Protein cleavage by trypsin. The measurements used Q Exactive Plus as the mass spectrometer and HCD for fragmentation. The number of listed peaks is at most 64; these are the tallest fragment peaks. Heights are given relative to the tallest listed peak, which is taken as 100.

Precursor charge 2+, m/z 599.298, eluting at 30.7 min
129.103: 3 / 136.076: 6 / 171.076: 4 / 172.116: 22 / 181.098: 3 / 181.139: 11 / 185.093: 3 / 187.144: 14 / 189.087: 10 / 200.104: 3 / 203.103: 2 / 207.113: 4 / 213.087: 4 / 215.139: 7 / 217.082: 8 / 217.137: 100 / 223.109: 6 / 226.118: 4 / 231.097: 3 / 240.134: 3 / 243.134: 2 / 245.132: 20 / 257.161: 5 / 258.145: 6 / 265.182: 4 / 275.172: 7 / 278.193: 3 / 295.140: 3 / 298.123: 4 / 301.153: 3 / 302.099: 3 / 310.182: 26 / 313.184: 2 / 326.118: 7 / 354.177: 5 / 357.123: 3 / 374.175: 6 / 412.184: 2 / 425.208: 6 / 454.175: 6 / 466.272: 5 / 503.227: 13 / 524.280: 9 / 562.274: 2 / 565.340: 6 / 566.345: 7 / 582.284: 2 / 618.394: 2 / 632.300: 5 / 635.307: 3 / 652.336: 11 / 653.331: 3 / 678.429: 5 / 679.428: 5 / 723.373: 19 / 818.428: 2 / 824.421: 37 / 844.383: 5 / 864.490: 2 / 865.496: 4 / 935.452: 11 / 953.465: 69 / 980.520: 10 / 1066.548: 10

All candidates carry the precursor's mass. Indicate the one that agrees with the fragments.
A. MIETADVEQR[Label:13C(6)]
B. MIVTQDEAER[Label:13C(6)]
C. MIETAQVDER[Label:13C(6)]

Answer: C

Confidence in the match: confident, 99%
Peak labels: 181.139 = y1 | 200.104 = int. AQ | 203.103 = int. ET-CO | 213.087 = int. ET-H2O | 215.139 = int. IE-CO | 217.137 = a2 | 231.097 = int. ET | 243.134 = int. IE | 245.132 = b2 | 301.153 = int. TAQ | 310.182 = y2 | 374.175 = b3 | 425.208 = y3 | 524.280 = y4 | 635.307 = y5-NH3 | 652.336 = y5 | 723.373 = y6 | 824.421 = y7 | 935.452 = y8-H2O | 953.465 = y8 | 1066.548 = y9